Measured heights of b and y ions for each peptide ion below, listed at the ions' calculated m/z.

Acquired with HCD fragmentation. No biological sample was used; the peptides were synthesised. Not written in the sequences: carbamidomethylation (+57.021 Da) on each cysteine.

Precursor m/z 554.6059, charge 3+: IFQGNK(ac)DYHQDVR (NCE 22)
	261.160,21.0% [b2]
	274.187,21.0% [y2]
	389.218,9.0% [b3]
	409.201,6.0% [y6²⁺]
	466.715,1.0% [y7²⁺]
	551.767,3.0% [y8²⁺]
	608.789,2.0% [y9²⁺]
	637.300,61.0% [y10²⁺]
	654.332,1.0% [y5]
	694.815,9.0% [b11²⁺]
	701.329,100.0% [y11²⁺]
	774.863,45.0% [y12²⁺]
	845.415,1.0% [b7]

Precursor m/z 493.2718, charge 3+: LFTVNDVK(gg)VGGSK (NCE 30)
	147.113,11.0% [y1]
	234.145,7.0% [y2]
	261.160,45.0% [b2]
	291.166,14.0% [y3]
	345.201,12.0% [y6²⁺]
	348.188,84.0% [y4]
	362.207,11.0% [b3]
	394.735,10.0% [y7²⁺]
	447.256,89.0% [y5]
	452.248,9.0% [y8²⁺]
	461.276,2.0% [b4]
	509.270,40.0% [y9²⁺]
	558.804,28.0% [y10²⁺]
	609.328,40.0% [y11²⁺]
	682.862,25.0% [y12²⁺]
	689.394,96.0% [y6]
	788.462,34.0% [y7]
	903.489,40.0% [y8]
	1017.532,100.0% [y9]
	1116.601,13.0% [y10]
	1217.648,2.0% [y11]

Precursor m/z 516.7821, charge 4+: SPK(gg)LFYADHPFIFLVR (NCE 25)
	175.119,3.0% [y1]
	185.092,3.0% [b2]
	194.139,1.0% [y3²⁺]
	214.119,2.0% [b3²⁺]
	267.674,7.0% [y4²⁺]
	270.661,3.0% [b4²⁺]
	274.187,12.0% [y2]
	344.195,6.0% [b5²⁺]
	387.271,24.0% [y3]
	425.727,3.0% [b6²⁺]
	427.230,8.0% [b3]
	446.276,12.0% [y7²⁺]
	459.915,9.0% [y11³⁺]
	473.235,1.0% [b11³⁺]
	508.938,4.0% [y12³⁺]
	514.806,7.0% [y8²⁺]
	534.340,26.0% [y4]
	540.314,19.0% [b4]
	572.319,12.0% [y9²⁺]
	587.288,4.0% [b9²⁺]
	607.838,61.0% [y10²⁺]
	627.345,3.0% [y14³⁺]
	635.814,1.0% [b10²⁺]
	647.424,6.0% [y5]
	659.696,3.0% [y15³⁺]
	687.382,20.0% [b5]
	689.369,100.0% [y11²⁺]
	709.349,23.0% [b11²⁺]
	762.904,20.0% [y12²⁺]
	765.891,21.0% [b12²⁺]
	794.492,2.0% [y6]
	819.446,3.0% [y13²⁺]
	839.425,5.0% [b13²⁺]
	850.446,2.0% [b6]
	891.545,18.0% [y7]
	1036.510,1.0% [b8]